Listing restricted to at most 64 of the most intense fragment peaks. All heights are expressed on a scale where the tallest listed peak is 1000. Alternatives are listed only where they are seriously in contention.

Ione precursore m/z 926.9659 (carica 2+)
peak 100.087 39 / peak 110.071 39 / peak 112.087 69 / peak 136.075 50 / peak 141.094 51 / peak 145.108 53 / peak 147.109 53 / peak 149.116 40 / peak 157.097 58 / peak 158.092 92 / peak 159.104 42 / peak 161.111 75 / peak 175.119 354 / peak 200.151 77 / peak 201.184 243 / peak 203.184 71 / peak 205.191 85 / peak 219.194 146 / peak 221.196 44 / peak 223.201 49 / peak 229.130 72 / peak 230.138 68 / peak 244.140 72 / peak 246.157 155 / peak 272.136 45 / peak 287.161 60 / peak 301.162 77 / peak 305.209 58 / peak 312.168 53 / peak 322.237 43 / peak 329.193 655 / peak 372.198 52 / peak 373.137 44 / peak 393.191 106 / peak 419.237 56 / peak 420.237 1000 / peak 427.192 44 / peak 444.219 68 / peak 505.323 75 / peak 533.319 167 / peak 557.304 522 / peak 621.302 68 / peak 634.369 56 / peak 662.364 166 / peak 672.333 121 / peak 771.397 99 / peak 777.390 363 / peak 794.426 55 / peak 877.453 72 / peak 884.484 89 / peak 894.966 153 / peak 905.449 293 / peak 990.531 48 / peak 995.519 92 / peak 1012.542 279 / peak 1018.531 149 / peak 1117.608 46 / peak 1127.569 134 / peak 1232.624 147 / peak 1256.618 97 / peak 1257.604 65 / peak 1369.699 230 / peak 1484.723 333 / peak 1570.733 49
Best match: (itraq8)-DLEDQLVDLDM(ox)AR 0.99
PTMs: an iTRAQ 8-plex tag on the N-terminus and oxidation on M11
Molecular formula: C70[13C]7H129N20[15N]O29S
Calculated monoisotopic mass: 1851.9191 Da
Precursor mass error: -1.0 ppm
Cleavages seen: 11 of 12
Taxon: Phaeodactylum tricornutum
Neutral mass: 1851.917 Da
Fragment annotation: 112.09 immonium R-NH3; 158.09 y1-NH3; 175.12 y1; 229.13 y2-NH3; 246.16 y2; 305.21 cleaved tag; 329.19 y3-CH4SO; 373.14 internal EDQ; 393.19 y3; 420.24 b1; 444.22 y4-CH4SO; 505.32 a2; 533.32 b2; 557.30 y5-CH4SO; 621.30 y5; 634.37 a3; 662.36 b3; 672.33 y6-CH4SO; 771.40 y7-CH4SO; 777.39 b4; 877.45 a5; 884.48 y8-CH4SO; 894.97 parent-CH4SO(2+); 905.45 b5; 990.53 a6; 1012.54 y9-CH4SO; 1018.53 b6; 1117.61 b7; 1127.57 y10-CH4SO; 1232.62 b8; 1369.70 y12-CH4SO

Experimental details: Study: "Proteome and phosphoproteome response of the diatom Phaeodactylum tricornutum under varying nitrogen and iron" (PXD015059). Sampled organism(s): Phaeodactylum tricornutum. Experimental condition: material: cells. Protease: trypsin. Spectra were acquired on LTQ Orbitrap Velos.